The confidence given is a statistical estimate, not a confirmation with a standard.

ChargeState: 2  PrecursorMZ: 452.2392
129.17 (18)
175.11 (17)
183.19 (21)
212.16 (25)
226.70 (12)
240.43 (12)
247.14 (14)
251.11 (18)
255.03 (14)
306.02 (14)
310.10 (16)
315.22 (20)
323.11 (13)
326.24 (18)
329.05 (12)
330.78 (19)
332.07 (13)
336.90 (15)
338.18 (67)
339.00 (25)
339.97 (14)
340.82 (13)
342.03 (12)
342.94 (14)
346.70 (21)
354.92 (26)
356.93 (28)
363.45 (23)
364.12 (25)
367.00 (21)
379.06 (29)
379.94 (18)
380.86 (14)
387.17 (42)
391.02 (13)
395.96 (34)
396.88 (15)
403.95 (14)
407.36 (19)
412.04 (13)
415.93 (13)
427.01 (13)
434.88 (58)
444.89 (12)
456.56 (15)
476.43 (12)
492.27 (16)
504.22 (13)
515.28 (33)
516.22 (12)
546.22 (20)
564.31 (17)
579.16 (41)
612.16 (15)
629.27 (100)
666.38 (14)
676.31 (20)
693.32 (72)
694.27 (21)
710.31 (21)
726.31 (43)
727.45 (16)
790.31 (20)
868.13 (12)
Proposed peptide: LPNSLM[Oxidation]GR [0.99]
Chemical formula: C37H66N12O12S; Calculated mass: 902.4644 Da; Error: -0.6 ppm; Cleavages seen: 6 of 7; Precursor neutral mass: 902.464 Da; Residues whose order the peaks leave open: M6-G7
Peak identities: 175.11 y1, 183.19 a2, 379.06 y3, 395.96 y7(2+), 412.04 b4, 492.27 y4, 579.16 y5, 693.32 y6, 694.27 y6 isotope, 790.31 y7

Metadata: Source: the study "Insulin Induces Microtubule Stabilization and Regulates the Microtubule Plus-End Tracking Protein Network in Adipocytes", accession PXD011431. The study's record names Rattus norvegicus and Mus musculus. The fragment scans are low resolution (about ±0.5 m/z).